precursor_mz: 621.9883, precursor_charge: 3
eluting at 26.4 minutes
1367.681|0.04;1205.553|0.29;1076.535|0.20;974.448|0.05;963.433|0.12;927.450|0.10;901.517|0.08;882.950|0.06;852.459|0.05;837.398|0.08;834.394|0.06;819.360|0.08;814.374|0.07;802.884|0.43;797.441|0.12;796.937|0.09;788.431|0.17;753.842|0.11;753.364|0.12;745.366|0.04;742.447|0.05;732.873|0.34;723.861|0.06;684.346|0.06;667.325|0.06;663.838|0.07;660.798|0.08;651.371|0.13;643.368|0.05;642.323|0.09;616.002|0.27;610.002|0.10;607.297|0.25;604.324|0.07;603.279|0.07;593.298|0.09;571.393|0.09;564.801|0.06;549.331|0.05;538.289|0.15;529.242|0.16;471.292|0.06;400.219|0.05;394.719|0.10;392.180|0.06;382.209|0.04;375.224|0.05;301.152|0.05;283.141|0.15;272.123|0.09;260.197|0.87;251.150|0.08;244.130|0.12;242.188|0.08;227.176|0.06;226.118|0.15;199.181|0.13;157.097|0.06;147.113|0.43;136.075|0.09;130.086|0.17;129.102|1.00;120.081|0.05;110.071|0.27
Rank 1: VGDKPSSYELHIYDIK, confident, 99%
Calculated mass: 1862.9414 Da | Mass error: +0.9 ppm | Explained intensity: 68% | Bond coverage: 13 of 15 | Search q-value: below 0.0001 | Species: Cellulophaga lytica | Observed mass: 1862.943 Da
Peaks accounted for: 129.10 is a2, 260.20 is y2, 802.88 is b14²⁺, 147.11 is y1, 732.87 is y12²⁺, 110.07 is imm H, 607.30 is b11²⁺, 1076.54 is b10, 788.43 is y6, 130.09 is y1-NH3, 529.24 is int. HIYD, 538.29 is y4, 651.37 is y5, 963.43 is b9, 244.13 is a3, 394.72 is y6²⁺, 272.12 is b3, 136.08 is imm Y, 242.19 is y2-H2O, 901.52 is y7, 251.15 is int. LH, 663.84 is b12²⁺, 392.18 is int. IYD, 882.95 is y15²⁺, 157.10 is b2, 723.86 is y12-H2O²⁺, 684.35 is y11²⁺, 834.39 is b8, 400.22 is b4, 301.15 is int. GDK, 375.22 is y3, 1367.68 is y11, 382.21 is b4-H2O, 745.37 is b13²⁺

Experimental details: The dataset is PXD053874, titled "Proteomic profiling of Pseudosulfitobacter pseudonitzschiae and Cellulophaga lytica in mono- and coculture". Organisms in this study: Cellulophaga lytica and Pseudosulfitobacter pseudonitzschiae. The proteins underwent trypsin digestion. Acquired on Orbitrap Exploris 480 with HCD.